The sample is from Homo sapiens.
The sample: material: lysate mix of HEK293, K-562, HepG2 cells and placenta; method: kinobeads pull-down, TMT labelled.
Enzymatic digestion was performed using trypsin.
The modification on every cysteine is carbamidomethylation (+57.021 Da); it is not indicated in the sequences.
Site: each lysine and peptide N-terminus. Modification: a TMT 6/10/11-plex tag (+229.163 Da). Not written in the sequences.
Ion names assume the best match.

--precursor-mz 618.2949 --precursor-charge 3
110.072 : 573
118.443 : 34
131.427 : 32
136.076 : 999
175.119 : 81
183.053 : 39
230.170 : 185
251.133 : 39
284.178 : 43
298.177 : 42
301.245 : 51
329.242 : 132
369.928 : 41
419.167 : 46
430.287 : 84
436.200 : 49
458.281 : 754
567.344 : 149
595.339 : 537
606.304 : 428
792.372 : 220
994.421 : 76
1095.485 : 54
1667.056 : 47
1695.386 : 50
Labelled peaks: imm. H 110.072, imm. Y 136.076, y1 175.119, intact tag 230.170, b3 2+ 298.177, a1 301.245, b1 329.242, y3-NH3 419.167, a2 430.287, y3 436.200, b2 458.281, a3 567.344, b3 595.339, y5 606.304, y7 792.372, y9 994.421, y10 1095.485
Ranking: {"VEHYTSDADGLCTR": "high, 99%"}
Modified residues: only the fixed ones
Calculated mass: 1851.8624 Da
Precursor error: +0.2 ppm
Matched intensity: 93%
Bonds covered: 9 of 13
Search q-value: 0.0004
Specificity: one end was not made by the enzyme